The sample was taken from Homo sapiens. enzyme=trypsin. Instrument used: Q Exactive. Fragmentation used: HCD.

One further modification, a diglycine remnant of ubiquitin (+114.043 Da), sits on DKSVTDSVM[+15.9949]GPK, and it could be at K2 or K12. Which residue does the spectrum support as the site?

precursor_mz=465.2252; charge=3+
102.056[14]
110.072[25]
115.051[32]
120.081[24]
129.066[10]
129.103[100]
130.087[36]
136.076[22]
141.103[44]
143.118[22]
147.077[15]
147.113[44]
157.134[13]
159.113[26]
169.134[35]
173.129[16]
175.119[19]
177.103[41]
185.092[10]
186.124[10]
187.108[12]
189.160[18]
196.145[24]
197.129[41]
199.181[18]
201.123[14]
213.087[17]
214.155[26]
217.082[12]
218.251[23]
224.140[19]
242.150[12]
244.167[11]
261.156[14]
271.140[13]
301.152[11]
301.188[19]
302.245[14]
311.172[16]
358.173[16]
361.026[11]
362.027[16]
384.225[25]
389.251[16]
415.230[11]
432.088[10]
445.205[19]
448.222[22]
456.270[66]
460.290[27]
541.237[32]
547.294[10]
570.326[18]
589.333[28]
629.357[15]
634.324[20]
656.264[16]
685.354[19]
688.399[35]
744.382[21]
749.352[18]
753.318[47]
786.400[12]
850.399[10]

There is a fit between y1 at 147.113, y4 at 448.222 and y6 at 634.324 and K2, and none between y1 at 147.113, y4 at 448.222 and y6 at 634.324 and K12. The site is K2, and the peptide is written DK[+114.0429]SVTDSVM[+15.9949]GPK.

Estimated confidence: secure, 99%
Ion assignments:
147.113,y1
244.167,y2
301.188,y3
448.222,y4
547.294,y5
634.324,y6
749.352,y7
850.399,y8
358.173,b2
445.205,b3
129.103,y1-18
130.087,y1-17
384.225,y4-64
570.326,y6-64
685.354,y7-64
786.400,y8-64